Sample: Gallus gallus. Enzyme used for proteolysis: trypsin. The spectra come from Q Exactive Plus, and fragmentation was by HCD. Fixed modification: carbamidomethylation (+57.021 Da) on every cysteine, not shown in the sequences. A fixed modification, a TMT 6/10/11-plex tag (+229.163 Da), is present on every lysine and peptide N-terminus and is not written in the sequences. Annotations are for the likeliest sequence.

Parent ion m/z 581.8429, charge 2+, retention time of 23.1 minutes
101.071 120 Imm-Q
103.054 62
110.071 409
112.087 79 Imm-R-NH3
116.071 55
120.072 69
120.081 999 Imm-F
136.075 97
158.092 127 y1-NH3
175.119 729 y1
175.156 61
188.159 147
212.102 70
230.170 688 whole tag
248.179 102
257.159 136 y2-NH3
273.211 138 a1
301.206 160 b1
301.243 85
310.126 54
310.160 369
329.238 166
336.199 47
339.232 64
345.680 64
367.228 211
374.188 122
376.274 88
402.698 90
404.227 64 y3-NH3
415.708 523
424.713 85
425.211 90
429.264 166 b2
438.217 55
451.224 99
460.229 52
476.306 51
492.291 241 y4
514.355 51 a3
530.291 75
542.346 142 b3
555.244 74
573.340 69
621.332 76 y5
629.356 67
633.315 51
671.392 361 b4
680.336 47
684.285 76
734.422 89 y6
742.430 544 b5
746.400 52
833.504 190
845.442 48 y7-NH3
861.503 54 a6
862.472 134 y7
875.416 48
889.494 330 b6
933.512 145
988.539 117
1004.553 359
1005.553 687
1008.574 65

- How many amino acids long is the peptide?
  8 residues.

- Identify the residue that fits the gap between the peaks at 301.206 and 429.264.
  gap=128.058; residue=glutamine (Q); residue mass=128.059

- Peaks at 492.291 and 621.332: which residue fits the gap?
  The gap is 129.041, which matches glutamate (E), residue mass 129.043.

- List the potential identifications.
  AQLEAFVR - 0.99

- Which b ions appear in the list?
  b1, b2, b3, b4, b5 and b6.

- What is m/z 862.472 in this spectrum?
  The peak at m/z 862.472 is the ion y7, which here means the last 7 residues (QLEAFVR), charge 1+.

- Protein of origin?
  DIS3-like exonuclease 1 (DIS3L, A0A8V0Z3V0), residues 252 to 259.